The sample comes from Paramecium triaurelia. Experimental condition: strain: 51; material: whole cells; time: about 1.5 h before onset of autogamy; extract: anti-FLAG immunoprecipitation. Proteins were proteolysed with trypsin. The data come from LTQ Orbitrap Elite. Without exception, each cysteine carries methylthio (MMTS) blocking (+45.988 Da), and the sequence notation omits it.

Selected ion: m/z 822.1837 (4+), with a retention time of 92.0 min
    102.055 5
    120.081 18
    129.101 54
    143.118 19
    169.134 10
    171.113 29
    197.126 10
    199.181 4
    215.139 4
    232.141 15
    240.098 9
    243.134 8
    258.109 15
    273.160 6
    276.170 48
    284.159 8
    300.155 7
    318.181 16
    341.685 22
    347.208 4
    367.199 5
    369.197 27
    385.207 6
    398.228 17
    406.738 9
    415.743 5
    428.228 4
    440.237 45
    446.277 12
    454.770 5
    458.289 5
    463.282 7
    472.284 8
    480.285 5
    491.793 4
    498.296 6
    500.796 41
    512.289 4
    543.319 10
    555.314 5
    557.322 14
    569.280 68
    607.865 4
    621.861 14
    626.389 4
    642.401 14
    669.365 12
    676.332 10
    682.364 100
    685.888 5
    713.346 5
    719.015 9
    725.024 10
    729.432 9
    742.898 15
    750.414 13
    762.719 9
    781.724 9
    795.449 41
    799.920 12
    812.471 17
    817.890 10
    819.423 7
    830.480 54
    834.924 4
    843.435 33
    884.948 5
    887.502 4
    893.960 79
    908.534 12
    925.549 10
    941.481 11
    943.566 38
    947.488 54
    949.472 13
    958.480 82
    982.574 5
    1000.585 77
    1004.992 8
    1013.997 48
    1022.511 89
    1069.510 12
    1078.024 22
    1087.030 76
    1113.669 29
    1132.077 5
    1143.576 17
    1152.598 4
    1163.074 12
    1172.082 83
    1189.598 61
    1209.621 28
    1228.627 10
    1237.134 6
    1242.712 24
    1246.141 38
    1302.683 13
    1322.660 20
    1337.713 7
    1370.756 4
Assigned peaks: 232.141 = y2+ +GR, 369.197 = y3+ +H, 440.237 = y4+ +A, 569.280 = y5+ +E, 682.364 = y6+ +L, 341.685 = y6++, 795.449 = y7+ +I, 398.228 = y7++, 908.534 = y8+ +I, 454.770 = y8++, 512.289 = y9++ +D, 1152.598 = y10+ +E, 1209.621 = y11+ +G, 1337.713 = y12+ +K, 669.365 = y12++, 742.898 = y13++ +F, 799.920 = y14++ +N, 843.435 = y15++ +S, 893.960 = y16++ +T, 958.480 = y17++ +E, 1022.511 = y18++ +Q, 1087.030 = y19++ +E, 725.024 = y19+++, 1143.576 = y20++ +L, 762.719 = y20+++, 1172.082 = y21++ +G, 781.724 = y21+++, 1228.627 = y22++ +I, 819.423 = y22+++, 1322.660 = y24++ +ST, 947.488 = y26+++ +PV, 171.113 = b2+ +VA, 318.181 = b3+ +F, 446.277 = b4+ +K, 642.401 = b6+ +PV, 729.432 = b7+ +S, 830.480 = b8+ +T, 415.743 = b8++, 943.566 = b9+ +I, 472.284 = b9++, 1000.585 = b10+ +G, 500.796 = b10++, 1113.669 = b11+ +L, 1242.712 = b12+ +E, 621.861 = b12++, 685.888 = b13++ +Q, 750.414 = b14++ +E, 1132.077 = b21++, 1189.598 = b22++ +D, 1246.141 = b23++ +I, 1302.683 = b24++ +I, 834.924 = y15-NH3++, 884.948 = y16-H2O++, 949.472 = y17-H2O++, 1013.997 = y18-NH3++, 1078.024 = y19-H2O++, 1163.074 = y21-H2O++, 812.471 = b8-H2O+, 406.738 = b8-H2O++, 925.549 = b9-H2O+, 463.282 = b9-H2O++, 982.574 = b10-H2O+, 491.793 = b10-H2O++, 1237.134 = b23-H2O++, 143.118 = a2+, 215.139 = int(TI), 240.098 = int(EQ-H2O), 243.134 = int(LE), 258.109 = int(EQ), 276.170 = int(FK), 284.159 = int(PVS), 300.155 = int(GLE), 347.208 = int(AFK), 385.207 = int(PVST), 498.296 = int(PVSTI), 555.314 = int(PVSTIG), 102.055 = Imm-E, 120.081 = Imm-F
Best hit: VAFKPVSTIGLEQETSNFKGEDIILEAHGR (0.99)
Modifications: none; Backbone bonds with an ion: 26 of 29; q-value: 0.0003; Measured neutral mass: 3284.706 Da; Residues the ladder does not order: V1-A2, P5-V6, G29-R30